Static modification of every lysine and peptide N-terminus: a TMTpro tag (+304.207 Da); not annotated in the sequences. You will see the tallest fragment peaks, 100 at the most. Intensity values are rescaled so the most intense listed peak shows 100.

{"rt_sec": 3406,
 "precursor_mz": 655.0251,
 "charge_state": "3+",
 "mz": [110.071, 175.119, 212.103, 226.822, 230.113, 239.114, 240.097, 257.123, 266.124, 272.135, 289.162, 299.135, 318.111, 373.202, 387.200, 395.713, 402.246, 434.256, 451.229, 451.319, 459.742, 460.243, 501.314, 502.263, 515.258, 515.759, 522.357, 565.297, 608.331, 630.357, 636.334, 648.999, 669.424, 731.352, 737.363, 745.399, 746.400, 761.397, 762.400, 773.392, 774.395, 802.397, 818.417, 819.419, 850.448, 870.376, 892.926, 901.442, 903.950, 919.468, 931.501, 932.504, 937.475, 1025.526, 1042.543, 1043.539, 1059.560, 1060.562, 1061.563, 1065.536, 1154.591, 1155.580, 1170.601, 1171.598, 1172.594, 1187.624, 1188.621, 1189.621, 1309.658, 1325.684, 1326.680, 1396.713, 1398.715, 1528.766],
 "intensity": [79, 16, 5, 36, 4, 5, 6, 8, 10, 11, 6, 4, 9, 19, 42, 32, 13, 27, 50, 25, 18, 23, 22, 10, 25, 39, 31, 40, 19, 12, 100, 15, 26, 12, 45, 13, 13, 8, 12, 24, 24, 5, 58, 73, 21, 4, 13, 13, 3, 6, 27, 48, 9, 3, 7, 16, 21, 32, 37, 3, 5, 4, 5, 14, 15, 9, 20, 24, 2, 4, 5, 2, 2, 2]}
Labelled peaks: 451.319: y1, 522.357: y2, 669.424: y3, 737.363: b4, 850.448: b5, 919.468: b6-H2O, 937.475: b6, 1065.536: b7
Sequences that fit:
  TSDELSQTQFAK (high)
Modified residues: only the fixed ones | Chemical formula: C73[13C]14H141N17[15N]4O29 | Precursor mass error: -1.0 ppm | Bond coverage: 7 of 11 | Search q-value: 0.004 | Neutral mass: 1962.053 Da | Residues whose order the peaks leave open: T1-E4, T8-Q9
Looks chimeric with: EMAHQQIGMEVLNR (3+), giving 175.119: y1, 289.162: y2, 402.246: y3, 501.314: y4, 565.297: b2, 630.357: y5, 636.334: b3, 761.397: y6, 773.392: b4, 818.417: y7, 931.501: y8, 1059.560: y9, 1187.624: y10

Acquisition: Organism of origin: Bdellovibrio bacteriovorus HD100. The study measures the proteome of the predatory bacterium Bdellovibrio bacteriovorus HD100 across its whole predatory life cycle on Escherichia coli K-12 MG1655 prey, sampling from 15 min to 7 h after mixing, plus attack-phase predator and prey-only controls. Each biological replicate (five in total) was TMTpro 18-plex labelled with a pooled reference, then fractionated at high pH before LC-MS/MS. Proteins were subjected to digestion with trypsin. Measured on Orbitrap Fusion Lumos.